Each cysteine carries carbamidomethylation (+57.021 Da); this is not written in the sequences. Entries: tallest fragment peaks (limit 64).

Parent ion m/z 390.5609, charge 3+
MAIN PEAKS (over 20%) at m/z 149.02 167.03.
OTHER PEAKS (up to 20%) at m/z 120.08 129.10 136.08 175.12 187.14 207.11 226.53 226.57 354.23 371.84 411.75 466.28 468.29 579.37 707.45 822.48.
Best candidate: SFLDKIYKR
P(correct): 0.99
Next best: none found
PTMs: none | Elemental formula: C55H88N14O14 | Calculated monoisotopic mass: 1168.6604 Da | Explained intensity: 15% | Backbone bonds with an ion: 6 of 8 | Neutral mass: 1168.661 Da
Annotated peaks: imm. F = 120.08, imm. Y = 136.08, y1 = 175.12, a2 = 207.11, y5²⁺ = 354.23, y6²⁺ = 411.75, y3 = 466.28, y7²⁺ = 468.29, y4 = 579.37, y5 = 707.45, y6 = 822.48

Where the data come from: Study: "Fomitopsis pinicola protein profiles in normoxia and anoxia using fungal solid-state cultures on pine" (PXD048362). Species of origin: Fomitopsis pinicola. Digestion was done with trypsin. The spectra were recorded on Orbitrap Exploris 480.